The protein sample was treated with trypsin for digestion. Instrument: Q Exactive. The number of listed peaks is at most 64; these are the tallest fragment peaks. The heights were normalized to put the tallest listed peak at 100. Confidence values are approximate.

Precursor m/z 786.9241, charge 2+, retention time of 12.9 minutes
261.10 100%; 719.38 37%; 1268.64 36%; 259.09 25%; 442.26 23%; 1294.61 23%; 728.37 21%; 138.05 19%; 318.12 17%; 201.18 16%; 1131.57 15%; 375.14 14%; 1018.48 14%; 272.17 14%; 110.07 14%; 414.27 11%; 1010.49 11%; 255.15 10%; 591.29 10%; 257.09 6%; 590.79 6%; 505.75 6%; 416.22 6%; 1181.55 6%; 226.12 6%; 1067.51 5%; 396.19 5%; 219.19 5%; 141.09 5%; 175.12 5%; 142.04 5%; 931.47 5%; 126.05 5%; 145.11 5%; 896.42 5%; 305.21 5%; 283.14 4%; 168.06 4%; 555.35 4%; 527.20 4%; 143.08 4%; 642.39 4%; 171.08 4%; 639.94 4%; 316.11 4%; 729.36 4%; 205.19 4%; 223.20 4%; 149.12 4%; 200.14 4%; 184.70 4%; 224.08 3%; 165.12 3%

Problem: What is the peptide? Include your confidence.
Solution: (itraq8)-HLSPDGQYVPR
Reliability: confident

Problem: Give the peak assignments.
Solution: y1 at 175.12; y2 at 272.17; y6 at 719.38; y8 at 931.47; y9 at 1018.48; y10 at 1131.57; b1 at 442.26; b2 at 555.35; b3 at 642.39; y2-NH3 at 255.15; a1 at 414.27; immonium H at 110.07

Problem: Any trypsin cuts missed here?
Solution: No missed cleavages.

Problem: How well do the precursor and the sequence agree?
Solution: The error is -1.7 ppm relative to the theoretical m/z of 786.9254.